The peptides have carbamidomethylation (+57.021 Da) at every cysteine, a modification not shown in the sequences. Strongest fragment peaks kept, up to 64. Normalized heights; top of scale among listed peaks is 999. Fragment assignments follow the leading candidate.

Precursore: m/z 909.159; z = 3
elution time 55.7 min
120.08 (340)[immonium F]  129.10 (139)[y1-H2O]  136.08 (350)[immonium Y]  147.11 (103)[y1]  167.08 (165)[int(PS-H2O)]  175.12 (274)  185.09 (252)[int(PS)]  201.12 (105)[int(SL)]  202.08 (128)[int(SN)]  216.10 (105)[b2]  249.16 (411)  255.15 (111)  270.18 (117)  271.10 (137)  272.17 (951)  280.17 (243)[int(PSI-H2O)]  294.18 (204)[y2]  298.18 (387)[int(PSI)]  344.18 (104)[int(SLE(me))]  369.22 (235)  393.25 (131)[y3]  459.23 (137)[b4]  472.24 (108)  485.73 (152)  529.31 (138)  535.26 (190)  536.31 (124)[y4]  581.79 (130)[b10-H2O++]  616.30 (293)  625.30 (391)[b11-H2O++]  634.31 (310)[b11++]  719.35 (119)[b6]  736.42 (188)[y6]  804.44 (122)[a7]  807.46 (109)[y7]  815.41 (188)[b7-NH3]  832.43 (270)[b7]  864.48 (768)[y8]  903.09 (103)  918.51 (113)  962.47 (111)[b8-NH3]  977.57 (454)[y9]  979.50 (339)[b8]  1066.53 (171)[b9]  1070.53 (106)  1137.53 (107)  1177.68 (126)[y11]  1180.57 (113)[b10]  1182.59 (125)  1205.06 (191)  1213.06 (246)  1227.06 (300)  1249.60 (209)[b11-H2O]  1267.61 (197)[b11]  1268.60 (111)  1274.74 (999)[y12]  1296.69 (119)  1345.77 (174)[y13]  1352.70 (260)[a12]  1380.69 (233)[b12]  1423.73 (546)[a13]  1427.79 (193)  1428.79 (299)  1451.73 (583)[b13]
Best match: QSSRPYLFSNSLAPSIIGASLE(me)VFK
Est. probability: 0.90
Elemental formula: C125H197N31O37 | Monoisotopic mass: 2724.4487 Da | Explained intensity: 66% | Backbone bonds with an ion: 19 of 24 | Taxon: Prevotella intermedia | Precursor neutral mass: 2724.455 Da | Order taken from the database: Q1-S2, S3-R4, P5-Y6, S15-I16, S20-L21

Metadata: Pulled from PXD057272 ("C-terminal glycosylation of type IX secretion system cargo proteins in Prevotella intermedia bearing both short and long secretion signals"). Biological source: Prevotella intermedia ATCC 25611 = DSM 20706. Conditions of this sample: strain: ATCC 25611; medium: brain-heart infusion and tryptic soy broth with hemin, vitamin K and cysteine; time: 24 h growth. The enzyme used for digestion was trypsin. Tandem mass spectra were obtained on Orbitrap Fusion Lumos.